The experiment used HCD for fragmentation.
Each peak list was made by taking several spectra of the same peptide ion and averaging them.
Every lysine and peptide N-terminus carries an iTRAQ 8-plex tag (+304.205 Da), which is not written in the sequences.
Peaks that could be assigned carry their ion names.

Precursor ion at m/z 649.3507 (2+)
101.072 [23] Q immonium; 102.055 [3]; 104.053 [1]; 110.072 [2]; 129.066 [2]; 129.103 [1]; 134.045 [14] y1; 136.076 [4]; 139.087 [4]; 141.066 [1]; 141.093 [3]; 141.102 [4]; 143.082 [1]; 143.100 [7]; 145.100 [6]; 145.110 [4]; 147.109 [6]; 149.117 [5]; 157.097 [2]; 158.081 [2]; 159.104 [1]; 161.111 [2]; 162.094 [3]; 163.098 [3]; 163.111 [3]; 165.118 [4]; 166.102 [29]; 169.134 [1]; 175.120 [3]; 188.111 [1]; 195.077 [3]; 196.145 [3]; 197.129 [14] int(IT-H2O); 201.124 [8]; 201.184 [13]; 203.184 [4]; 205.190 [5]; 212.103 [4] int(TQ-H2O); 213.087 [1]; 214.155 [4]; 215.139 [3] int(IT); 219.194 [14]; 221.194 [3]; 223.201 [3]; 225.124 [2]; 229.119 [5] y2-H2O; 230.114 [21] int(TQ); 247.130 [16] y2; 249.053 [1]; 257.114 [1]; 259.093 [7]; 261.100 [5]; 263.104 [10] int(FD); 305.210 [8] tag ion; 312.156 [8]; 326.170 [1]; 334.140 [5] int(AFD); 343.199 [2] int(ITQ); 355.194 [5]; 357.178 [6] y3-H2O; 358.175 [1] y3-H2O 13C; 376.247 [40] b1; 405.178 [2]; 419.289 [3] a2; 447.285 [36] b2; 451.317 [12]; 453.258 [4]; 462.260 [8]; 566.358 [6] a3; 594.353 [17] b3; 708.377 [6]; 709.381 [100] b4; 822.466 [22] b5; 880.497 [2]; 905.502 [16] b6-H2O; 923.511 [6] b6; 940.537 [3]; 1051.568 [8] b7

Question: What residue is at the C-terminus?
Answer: D = aspartate.

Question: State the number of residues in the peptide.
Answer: Length: 9 residues.

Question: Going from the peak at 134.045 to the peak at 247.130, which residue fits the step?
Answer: gap=113.085; residue=leucine or isoleucine (L/I); residue mass=113.084

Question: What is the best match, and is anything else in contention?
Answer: AAFDITQLD
Match confidence: 0.99

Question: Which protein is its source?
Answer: Transcriptional regulator YqjI (yqjI, P64588), residues 199 to 207.

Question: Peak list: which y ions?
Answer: y1 and y2.